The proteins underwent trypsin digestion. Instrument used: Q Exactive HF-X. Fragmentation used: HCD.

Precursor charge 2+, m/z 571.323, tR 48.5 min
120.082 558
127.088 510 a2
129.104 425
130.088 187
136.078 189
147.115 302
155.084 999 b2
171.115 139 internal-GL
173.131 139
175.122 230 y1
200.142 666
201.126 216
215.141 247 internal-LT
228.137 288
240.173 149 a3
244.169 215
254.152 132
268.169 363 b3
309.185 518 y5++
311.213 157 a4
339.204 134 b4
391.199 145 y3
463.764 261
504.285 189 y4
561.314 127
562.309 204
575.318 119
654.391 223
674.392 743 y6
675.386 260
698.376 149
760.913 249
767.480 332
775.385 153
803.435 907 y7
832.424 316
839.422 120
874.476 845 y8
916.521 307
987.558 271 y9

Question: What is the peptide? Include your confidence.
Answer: GPLAEGLLTDR
Assignment confidence: almost certain, 99%

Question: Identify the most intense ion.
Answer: The m/z 155.084 peak is b2, meaning the first 2 residues (GP), charge 1+.

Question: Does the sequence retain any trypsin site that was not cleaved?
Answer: No, none.

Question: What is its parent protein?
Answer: Aldo/keto reductase (KII88_07465, A0AB35G0I0, Leuconostoc gelidum), residues 223 to 233; the same sequence is also encoded elsewhere (other genes: 2).

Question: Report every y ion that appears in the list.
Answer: y1, y3, y4, y5, y6, y7, y8 and y9.